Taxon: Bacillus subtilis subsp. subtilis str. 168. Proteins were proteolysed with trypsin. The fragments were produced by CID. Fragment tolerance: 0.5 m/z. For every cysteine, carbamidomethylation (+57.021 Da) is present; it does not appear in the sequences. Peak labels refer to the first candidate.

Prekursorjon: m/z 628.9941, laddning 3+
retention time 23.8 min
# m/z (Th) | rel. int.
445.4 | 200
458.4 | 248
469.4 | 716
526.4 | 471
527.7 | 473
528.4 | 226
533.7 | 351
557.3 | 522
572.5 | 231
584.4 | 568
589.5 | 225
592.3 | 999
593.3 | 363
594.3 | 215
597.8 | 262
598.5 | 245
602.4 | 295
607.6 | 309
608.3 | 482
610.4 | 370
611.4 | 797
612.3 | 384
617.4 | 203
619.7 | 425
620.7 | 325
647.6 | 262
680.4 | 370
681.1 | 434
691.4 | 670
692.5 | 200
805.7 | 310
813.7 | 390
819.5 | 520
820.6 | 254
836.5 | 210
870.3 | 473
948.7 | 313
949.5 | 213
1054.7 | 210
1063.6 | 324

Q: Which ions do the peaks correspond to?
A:
ion	m/z
y4	445.4
y5	592.3
y6	691.4
y7	819.5
y8	948.7
y9	1063.6
y12++	680.4
y14++	805.7
b4	526.4
b8++	469.4
b9++	533.7
b10++	597.8
b11++	647.6
b14++	813.7
y5 isotope	593.3
y6 isotope	692.5
y7 isotope	820.6
y8 isotope	949.5

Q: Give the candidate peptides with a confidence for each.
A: M(+15.99)KHLPAQDEQVFNAIK - confident

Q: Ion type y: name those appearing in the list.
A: y4, y5, y6, y7, y8, y9, y12 and y14.